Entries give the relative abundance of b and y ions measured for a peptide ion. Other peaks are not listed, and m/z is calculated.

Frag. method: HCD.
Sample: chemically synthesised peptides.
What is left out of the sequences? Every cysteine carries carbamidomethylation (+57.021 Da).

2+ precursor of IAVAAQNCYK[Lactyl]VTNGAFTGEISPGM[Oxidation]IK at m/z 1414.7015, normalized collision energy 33
147.113 / 15 "y1";
185.128 / 11 "b2";
554.330 / 19 "b6";
561.307 / 100 "y5";
648.339 / 63 "y6";
668.373 / 17 "b7";
947.487 / 25 "y9";
1048.534 / 21 "y10";
1195.603 / 30 "y11";
1323.661 / 23 "y13";
1538.752 / 24 "y15"

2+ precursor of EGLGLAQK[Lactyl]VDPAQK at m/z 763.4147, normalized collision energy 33
147.113 / 15 "y1";
187.071 / 12 "b2";
275.171 / 11 "y2";
300.155 / 5 "b3";
346.208 / 6 "y3";
357.177 / 9 "b4";
443.261 / 100 "y4";
470.261 / 12 "b5";
493.269 / 2 "y8²⁺";
558.288 / 19 "y5";
657.357 / 17 "y6";
857.473 / 23 "y7";
869.473 / 2 "b8";
985.531 / 11 "y8";
1056.568 / 42 "y9";
1169.652 / 6 "y10";
1226.674 / 12 "y11"

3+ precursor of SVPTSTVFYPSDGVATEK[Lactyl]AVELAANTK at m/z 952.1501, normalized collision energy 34
147.113 / 25 "y1";
181.605 / 20 "y3²⁺";
187.108 / 16 "b2";
248.160 / 43 "y2";
284.160 / 6 "b3";
362.203 / 77 "y3";
385.208 / 13 "b4";
433.241 / 100 "y4";
504.278 / 85 "y5";
573.288 / 11 "b6";
617.362 / 59 "y6";
672.356 / 5 "b7";
746.404 / 82 "y7";
845.473 / 82 "y8";
916.510 / 94 "y9";
936.981 / 10 "y18²⁺";
982.488 / 7 "b9";
1116.626 / 45 "y10";
1245.668 / 24 "y11";
1346.716 / 29 "y12";
1417.753 / 26 "y13";
1573.843 / 5 "y15"

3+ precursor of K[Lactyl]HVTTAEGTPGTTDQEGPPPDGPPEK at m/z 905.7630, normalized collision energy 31
147.113 / 37 "y1";
187.108 / 2 "y3²⁺";
276.155 / 40 "y2";
320.177 / 6 "b5²⁺";
338.182 / 41 "b2";
373.208 / 6 "y3";
418.711 / 53 "y8²⁺";
437.251 / 50 "b3";
448.727 / 10 "b8²⁺";
467.237 / 67 "y9²⁺";
470.261 / 76 "y4";
527.282 / 70 "y5";
538.298 / 13 "b4";
576.288 / 4 "b11²⁺";
642.309 / 24 "y6";
710.383 / 10 "b6";
739.362 / 39 "y7";
836.415 / 81 "y8";
839.426 / 26 "b7";
859.897 / 60 "y17²⁺";
863.400 / 31 "b16²⁺";
896.447 / 13 "b8";
933.468 / 30 "y9";
990.489 / 86 "y10";
997.495 / 100 "b9";
1119.532 / 52 "y11";
1151.569 / 5 "b11";
1172.040 / 11 "b23²⁺";
1247.590 / 14 "y12";
1362.617 / 7 "y13";
1463.665 / 4 "y14";
1468.691 / 8 "b14";
1621.734 / 7 "y16"

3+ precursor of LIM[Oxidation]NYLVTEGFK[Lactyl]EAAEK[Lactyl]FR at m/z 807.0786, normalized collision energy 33
175.119 / 59 "y1";
227.175 / 25 "b2";
322.187 / 26 "y2";
326.177 / 5 "y4²⁺";
374.211 / 7 "b3";
488.254 / 4 "b4";
522.303 / 31 "y3";
651.346 / 39 "y4";
722.383 / 65 "y5";
764.401 / 15 "b6";
793.420 / 97 "y6";
863.470 / 18 "b7";
922.463 / 100 "y7";
1122.579 / 48 "y8";
1150.581 / 9 "b10";
1269.647 / 6 "y9";
1326.669 / 21 "y10";
1556.759 / 6 "y12"

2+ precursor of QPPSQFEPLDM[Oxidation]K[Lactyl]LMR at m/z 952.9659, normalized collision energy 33
175.119 / 47 "y1";
226.119 / 9 "b2";
306.159 / 8 "y2";
410.203 / 12 "b4";
419.243 / 9 "y3";
546.283 / 9 "y8²⁺";
619.360 / 9 "y4";
685.330 / 3 "b6";
766.395 / 19 "y5";
800.390 / 3 "b13²⁺";
840.410 / 5 "y13²⁺";
881.422 / 14 "y6";
888.937 / 17 "y14²⁺";
994.506 / 4 "y7";
1091.559 / 100 "y8";
1220.601 / 42 "y9";
1367.670 / 35 "y10";
1679.813 / 30 "y13"